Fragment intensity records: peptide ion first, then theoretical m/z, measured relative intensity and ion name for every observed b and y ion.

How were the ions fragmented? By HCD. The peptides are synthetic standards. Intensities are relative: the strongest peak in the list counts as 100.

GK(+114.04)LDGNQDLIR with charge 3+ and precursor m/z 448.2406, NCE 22
> 175.119; 24 y1
> 201.147; 3 y3 2+
> 258.661; 1 y4 2+
> 264.642; 5 b4 2+
> 288.203; 49 y2
> 300.167; 28 b2
> 322.690; 14 y5 2+
> 350.175; 18 b6 2+
> 379.711; 3 y6 2+
> 401.287; 63 y3
> 408.222; 2 y7 2+
> 413.251; 17 b3
> 414.204; 9 b7 2+
> 465.736; 3 y8 2+
> 471.717; 7 b8 2+
> 516.314; 100 y4
> 522.278; 12 y9 2+
> 528.278; 15 b4
> 585.299; 14 b5
> 644.373; 30 y5
> 699.342; 16 b6
> 758.416; 2 y6
> 815.437; 3 y7
> 827.401; 2 b7
> 930.464; 1 y8
> 942.428; 4 b8
> 1055.512; 1 b9

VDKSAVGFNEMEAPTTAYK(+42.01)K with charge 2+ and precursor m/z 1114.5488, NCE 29
> 317.218; 46 y2
> 343.198; 11 b3
> 480.282; 33 y3
> 501.267; 39 b5
> 551.319; 13 y4
> 600.335; 43 b6
> 652.366; 10 y5
> 804.425; 10 b8
> 850.467; 100 y7
> 921.504; 43 y8
> 1007.501; 31 y18 2+
> 1050.547; 38 y9
> 1065.015; 12 y19 2+
> 1181.587; 13 y10
> 1307.594; 11 b12
> 1424.673; 25 y12
> 1628.762; 59 y14
> 1798.868; 9 y16

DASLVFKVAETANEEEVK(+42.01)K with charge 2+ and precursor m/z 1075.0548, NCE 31
> 147.113; 11 y1
> 274.103; 43 b3
> 317.218; 92 y2
> 387.187; 85 b4
> 416.287; 39 y3
> 486.256; 59 b5
> 545.329; 15 y4
> 633.324; 13 b6
> 674.372; 14 y5
> 758.896; 15 y13 2+
> 832.430; 15 y14 2+
> 860.488; 48 b8
> 917.457; 18 y7
> 931.525; 18 b9
> 988.495; 13 y8
> 1089.542; 34 y9
> 1218.585; 56 y10
> 1289.622; 100 y11
> 1388.690; 66 y12
> 1516.785; 17 y13
> 1663.854; 40 y14

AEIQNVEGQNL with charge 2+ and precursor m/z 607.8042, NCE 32
> 132.102; 30 y1
> 201.087; 100 b2
> 246.145; 67 y2
> 314.171; 33 b3
> 374.203; 10 y3
> 431.225; 9 y4
> 442.230; 25 b4
> 556.273; 41 b5
> 560.267; 16 y5
> 655.341; 71 b6
> 659.336; 6 y6
> 773.379; 5 y7
> 784.384; 23 b7
> 841.405; 10 b8
> 969.464; 14 b9

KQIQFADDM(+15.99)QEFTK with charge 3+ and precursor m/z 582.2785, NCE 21
> 147.113; 36 y1
> 248.160; 43 y2
> 249.655; 11 b4 2+
> 257.161; 6 b2
> 323.190; 27 b5 2+
> 326.669; 4 y5 2+
> 358.708; 43 b6 2+
> 370.245; 34 b3
> 395.229; 39 y3
> 400.186; 23 y6 2+
> 416.222; 12 b7 2+
> 457.700; 48 y7 2+
> 473.735; 15 b8 2+
> 498.303; 75 b4
> 515.213; 45 y8 2+
> 524.271; 36 y4
> 547.253; 22 b9 2+
> 550.732; 29 y9 2+
> 611.282; 13 b10 2+
> 624.266; 43 y10 2+
> 645.372; 100 b5
> 652.330; 48 y5
> 675.803; 28 b11 2+
> 688.295; 16 y11 2+
> 716.409; 42 b6
> 744.837; 7 y12 2+
> 749.338; 13 b12 2+
> 799.365; 23 y6
> 799.861; 17 b13 2+
> 808.867; 1 y13 2+
> 831.436; 30 b7
> 914.392; 31 y7
> 946.463; 18 b8
> 1029.419; 82 y8
> 1093.498; 5 b9
> 1100.456; 14 y9
> 1247.525; 3 y10
> 1350.599; 1 b11

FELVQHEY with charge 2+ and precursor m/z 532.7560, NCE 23
> 182.081; 19 y1
> 277.118; 79 b2
> 311.124; 1 y2
> 390.202; 22 b3
> 394.701; 8 y6 2+
> 442.219; 7 b7 2+
> 448.183; 12 y3
> 489.271; 8 b4
> 576.241; 21 y4
> 617.329; 2 b5
> 675.310; 37 y5
> 754.388; 3 b6
> 788.394; 100 y6
> 917.436; 14 y7

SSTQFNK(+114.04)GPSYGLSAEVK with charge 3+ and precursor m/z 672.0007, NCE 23
> 147.113; 9 y1
> 175.071; 18 b2
> 246.181; 14 y2
> 323.692; 2 y6 2+
> 375.224; 4 y3
> 404.178; 14 b4
> 433.735; 10 y8 2+
> 446.261; 9 y4
> 482.728; 5 b8 2+
> 525.777; 72 y10 2+
> 531.254; 4 b9 2+
> 533.293; 31 y5
> 551.246; 16 b5
> 554.288; 34 y11 2+
> 574.770; 6 b10 2+
> 646.377; 24 y6
> 656.302; 10 b11 2+
> 665.289; 8 b6
> 675.357; 33 y12 2+
> 684.813; 4 b12 2+
> 703.398; 100 y7
> 732.378; 48 y13 2+
> 805.912; 89 y14 2+
> 866.462; 42 y8
> 869.942; 31 y15 2+
> 907.427; 21 b7
> 920.465; 40 y16 2+
> 953.494; 32 y9
> 964.448; 28 b8
> 1050.547; 38 y10
> 1107.568; 26 y11
> 1148.533; 4 b10

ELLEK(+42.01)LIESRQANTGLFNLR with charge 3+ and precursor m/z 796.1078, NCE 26
> 243.134; 32 b2
> 288.203; 2 y2
> 356.218; 9 b3
> 485.261; 2 b4
> 549.314; 5 y4
> 645.357; 16 y11 2+
> 655.366; 5 b5
> 688.873; 50 y12 2+
> 719.420; 19 y6
> 753.395; 73 y13 2+
> 768.450; 16 b6
> 809.937; 86 y14 2+
> 820.468; 11 y7
> 866.479; 100 y15 2+
> 934.510; 16 y8
> 951.531; 68 y16 2+
> 1005.548; 12 y9
> 1016.053; 69 y17 2+
> 1072.595; 63 y18 2+